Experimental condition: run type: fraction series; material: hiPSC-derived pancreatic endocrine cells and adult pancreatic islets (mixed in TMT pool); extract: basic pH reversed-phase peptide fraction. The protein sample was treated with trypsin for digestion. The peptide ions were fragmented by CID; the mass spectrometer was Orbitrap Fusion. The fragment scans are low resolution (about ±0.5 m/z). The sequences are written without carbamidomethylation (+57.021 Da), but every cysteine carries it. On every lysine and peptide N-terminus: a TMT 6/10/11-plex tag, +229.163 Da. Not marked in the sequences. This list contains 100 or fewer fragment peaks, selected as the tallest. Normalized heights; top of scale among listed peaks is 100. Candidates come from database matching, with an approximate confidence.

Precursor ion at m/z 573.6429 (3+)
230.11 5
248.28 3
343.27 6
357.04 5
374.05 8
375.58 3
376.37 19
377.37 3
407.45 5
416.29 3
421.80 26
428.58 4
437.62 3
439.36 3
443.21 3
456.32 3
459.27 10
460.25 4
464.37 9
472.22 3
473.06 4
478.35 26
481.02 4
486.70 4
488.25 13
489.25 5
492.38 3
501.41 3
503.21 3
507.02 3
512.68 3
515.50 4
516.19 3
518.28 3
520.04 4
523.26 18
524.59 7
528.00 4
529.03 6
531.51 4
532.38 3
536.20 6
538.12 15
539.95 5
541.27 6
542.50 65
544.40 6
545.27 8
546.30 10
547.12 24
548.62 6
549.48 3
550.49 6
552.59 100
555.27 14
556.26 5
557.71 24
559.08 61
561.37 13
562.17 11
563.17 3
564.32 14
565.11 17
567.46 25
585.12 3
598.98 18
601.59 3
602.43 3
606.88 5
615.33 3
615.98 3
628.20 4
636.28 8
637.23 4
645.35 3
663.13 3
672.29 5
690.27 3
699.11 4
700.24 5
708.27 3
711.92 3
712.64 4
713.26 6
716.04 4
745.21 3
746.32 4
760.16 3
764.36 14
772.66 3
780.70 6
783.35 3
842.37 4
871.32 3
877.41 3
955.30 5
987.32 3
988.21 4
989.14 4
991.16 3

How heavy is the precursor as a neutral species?
Take the m/z, subtract 1.00728, multiply what remains by 3, and you get 1717.907 Da.

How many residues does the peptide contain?
9 residues in total.

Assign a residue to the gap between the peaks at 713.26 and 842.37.
The spacing of 129.11 matches glutamate (E), whose residue mass is 129.04.

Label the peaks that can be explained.
542.50 b6²⁺ | 478.35 b5²⁺ | 421.80 b4²⁺ | 376.37 y1 | 598.98 b7²⁺ | 523.26 y2 | 764.36 y4 | 636.28 y3 | 713.26 b3 | 637.23 y3 M+1 | 842.37 b4 | 377.37 y1 M+1 | 877.41 y5 | 416.29 b1

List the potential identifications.
WCHEIQIM(ox)K 99%